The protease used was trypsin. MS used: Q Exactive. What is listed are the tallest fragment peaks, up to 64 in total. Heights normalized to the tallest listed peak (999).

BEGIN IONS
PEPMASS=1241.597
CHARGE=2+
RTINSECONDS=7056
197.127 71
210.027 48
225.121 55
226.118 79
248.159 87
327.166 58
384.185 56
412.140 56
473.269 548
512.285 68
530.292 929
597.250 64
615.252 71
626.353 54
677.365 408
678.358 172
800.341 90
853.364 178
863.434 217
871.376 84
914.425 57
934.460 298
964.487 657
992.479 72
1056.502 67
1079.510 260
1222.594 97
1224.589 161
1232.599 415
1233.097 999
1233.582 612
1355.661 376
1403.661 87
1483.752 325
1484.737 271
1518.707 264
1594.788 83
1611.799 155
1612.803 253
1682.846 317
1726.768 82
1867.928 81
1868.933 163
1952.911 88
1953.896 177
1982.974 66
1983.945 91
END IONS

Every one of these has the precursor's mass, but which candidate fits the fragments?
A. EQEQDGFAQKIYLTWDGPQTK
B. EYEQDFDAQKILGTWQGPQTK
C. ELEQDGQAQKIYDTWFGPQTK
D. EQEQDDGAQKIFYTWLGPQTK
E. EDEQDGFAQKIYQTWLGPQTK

Best fit: C
Series b and y, matched ions: 4 for A, 4 for B, 20 for C, 5 for D and 4 for E.

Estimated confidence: 0.99
Marked peaks: 225.121 (b(2)-H2O), 226.118 (int PQ), 248.159 (y(2)), 327.166 (int PQT), 384.185 (int GPQT), 473.269 (y(4)), 512.285 (y(5)-H2O), 530.292 (y(5)), 597.250 (b(5)-H2O), 615.252 (b(5)), 677.365 (y(6)), 800.341 (b(7)), 853.364 (b(8)-H2O), 863.434 (y(7)), 871.376 (b(8)), 934.460 (y(16)(2+)), 964.487 (y(8)), 1079.510 (y(9)), 1222.594 (b(11)-H2O), 1232.599 (p-H2O(2+)), 1233.097 (p-NH3(2+)), 1355.661 (y(11)), 1403.661 (b(12)), 1483.752 (y(12)), 1518.707 (b(13)), 1594.788 (y(13)-NH3), 1611.799 (y(13)), 1612.803 (y(13) 13C), 1682.846 (y(14)), 1867.928 (y(16)), 1868.933 (y(16) 13C), 1952.911 (b(16)), 1982.974 (y(17))